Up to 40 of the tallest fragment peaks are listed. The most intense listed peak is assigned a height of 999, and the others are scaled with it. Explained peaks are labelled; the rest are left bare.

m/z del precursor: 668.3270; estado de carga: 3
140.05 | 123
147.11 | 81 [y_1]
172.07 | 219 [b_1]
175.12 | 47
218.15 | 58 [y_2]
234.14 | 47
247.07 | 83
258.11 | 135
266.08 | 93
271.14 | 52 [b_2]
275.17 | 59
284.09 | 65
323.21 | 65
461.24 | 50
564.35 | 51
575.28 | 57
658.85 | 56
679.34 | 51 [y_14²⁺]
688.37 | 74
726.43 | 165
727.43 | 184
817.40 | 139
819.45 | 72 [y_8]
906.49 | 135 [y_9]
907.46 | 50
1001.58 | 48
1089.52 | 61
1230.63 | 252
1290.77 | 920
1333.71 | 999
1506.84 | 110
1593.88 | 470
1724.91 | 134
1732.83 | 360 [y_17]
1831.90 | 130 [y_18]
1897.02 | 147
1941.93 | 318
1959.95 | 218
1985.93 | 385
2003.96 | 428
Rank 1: [+43.0058]-QVSC[+57.0215]KGEGAHSSSSVLQAK 40%

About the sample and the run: Sample species: Nematostella vectensis. Protein cleavage by trypsin. These spectra were measured on Q Exactive. The peak lists were processed by MaxQuant, which moves fragments of known charge to their 1+ m/z.